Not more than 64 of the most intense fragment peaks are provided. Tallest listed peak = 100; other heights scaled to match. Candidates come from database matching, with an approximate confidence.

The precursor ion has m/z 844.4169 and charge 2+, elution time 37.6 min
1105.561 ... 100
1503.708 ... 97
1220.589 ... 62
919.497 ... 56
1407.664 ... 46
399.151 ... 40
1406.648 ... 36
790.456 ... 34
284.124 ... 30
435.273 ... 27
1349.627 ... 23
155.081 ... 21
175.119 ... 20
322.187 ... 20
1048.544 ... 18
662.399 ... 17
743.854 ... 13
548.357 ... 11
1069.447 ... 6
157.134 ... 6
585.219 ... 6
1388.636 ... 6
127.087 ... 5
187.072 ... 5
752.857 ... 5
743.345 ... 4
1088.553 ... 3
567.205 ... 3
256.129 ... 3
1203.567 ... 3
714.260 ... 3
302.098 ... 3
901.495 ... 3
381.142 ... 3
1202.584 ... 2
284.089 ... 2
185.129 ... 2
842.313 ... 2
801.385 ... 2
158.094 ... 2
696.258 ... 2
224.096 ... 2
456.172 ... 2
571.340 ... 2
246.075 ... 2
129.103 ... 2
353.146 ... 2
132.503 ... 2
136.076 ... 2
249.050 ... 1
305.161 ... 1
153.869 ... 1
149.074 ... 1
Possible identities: {"LAPGEDGEEQNIIFR": "near certain"}
Mods: none | Monoisotopic mass: 1686.8213 Da | Precursor error: -1.2 ppm | Intensity explained: 88% | Bond coverage: 13 of 14 | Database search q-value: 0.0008 | Observed mass: 1686.819 Da | Specificity: one end was not made by the enzyme | Stretches of unproven order: L1-A2
Ion assignments: 127.087 = internal PG-CO, 155.081 = internal PG, 157.134 = a2, 158.094 = y1-NH3, 175.119 = y1, 185.129 = b2, 187.072 = internal GE, 284.089 = internal GED-H2O, 284.124 = internal PGE, 302.098 = internal GED, 305.161 = y2-NH3, 322.187 = y2, 399.151 = internal PGED, 435.273 = y3, 456.172 = internal PGEDG, 548.357 = y4, 585.219 = internal PGEDGE, 662.399 = y5, 743.345 = y13-H2O++, 743.854 = y13-NH3++, 790.456 = y6, 901.495 = y7-H2O, 919.497 = y7, 1048.544 = y8, 1088.553 = y9-NH3, 1105.561 = y9, 1202.584 = y10-H2O, 1203.567 = y10-NH3, 1220.589 = y10, 1349.627 = y11, 1388.636 = y12-H2O, 1406.648 = y12, 1503.708 = y13

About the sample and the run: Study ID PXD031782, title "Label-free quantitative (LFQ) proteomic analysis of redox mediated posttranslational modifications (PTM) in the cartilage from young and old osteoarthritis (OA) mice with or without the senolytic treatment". Sample: Mus musculus. Conditions of this sample: strain: C57BL/6; material: knee joint cartilage; health: osteoarthritis (anterior cruciate ligament transection). Digest: trypsin. Acquisition was done on Q Exactive HF.